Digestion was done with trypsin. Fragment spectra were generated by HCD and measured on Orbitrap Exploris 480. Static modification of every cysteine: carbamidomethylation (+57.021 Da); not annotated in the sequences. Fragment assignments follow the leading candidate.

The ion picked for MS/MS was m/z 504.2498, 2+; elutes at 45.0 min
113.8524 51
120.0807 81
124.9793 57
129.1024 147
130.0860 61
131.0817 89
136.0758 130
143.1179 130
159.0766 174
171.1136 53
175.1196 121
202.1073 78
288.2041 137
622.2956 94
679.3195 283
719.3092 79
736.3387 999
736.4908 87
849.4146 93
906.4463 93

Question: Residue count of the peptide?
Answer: 10 residues.

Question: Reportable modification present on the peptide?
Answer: None.

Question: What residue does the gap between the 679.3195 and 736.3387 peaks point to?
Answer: A residue mass of 57.0215, that of glycine (G), matches the observed gap of 57.0192.

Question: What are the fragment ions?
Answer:
m/z 175.1196: y(1)
m/z 622.2956: y(5)
m/z 679.3195: y(6)
m/z 736.3387: y(7)
m/z 849.4146: y(8)
m/z 906.4463: y(9)
m/z 159.0766: b(2)
m/z 719.3092: y(7)-NH3
m/z 131.0817: a(2)
m/z 143.1179: int(GL-CO)
m/z 171.1136: int(GL)
m/z 120.0807: immonium F

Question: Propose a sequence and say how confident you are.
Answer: TGLGGGFNER
Confidence: 0.99

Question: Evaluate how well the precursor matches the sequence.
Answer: Against the calculated m/z of 504.2489, the error is +1.8 ppm.

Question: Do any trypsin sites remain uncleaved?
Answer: It has none.